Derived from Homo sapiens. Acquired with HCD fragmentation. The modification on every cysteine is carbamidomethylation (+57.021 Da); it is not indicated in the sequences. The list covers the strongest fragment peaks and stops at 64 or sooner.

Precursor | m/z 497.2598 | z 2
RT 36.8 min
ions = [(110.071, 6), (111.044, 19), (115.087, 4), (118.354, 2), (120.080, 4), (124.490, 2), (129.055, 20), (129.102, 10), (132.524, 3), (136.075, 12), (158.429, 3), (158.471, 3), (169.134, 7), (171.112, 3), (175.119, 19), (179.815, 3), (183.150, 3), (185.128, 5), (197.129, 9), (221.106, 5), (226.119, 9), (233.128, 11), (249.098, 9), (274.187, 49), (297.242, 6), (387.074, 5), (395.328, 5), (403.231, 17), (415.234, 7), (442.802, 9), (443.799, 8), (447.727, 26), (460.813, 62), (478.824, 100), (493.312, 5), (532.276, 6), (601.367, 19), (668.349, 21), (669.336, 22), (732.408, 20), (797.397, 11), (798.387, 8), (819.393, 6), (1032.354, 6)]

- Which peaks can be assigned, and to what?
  {"175.119": "y1+ +R", "274.187": "y2+ +V", "403.231": "y3+ +E", "532.276": "y4+ +Q[Deamidated]", "669.336": "y5+ +H", "797.397": "y6+ +Q", "447.727": "y7++ +P", "197.129": "b2+ +VP", "819.393": "b7+", "169.134": "a2+", "110.071": "H immonium"}

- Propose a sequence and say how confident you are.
  VPQHQ[Deamidated]EVR, 95%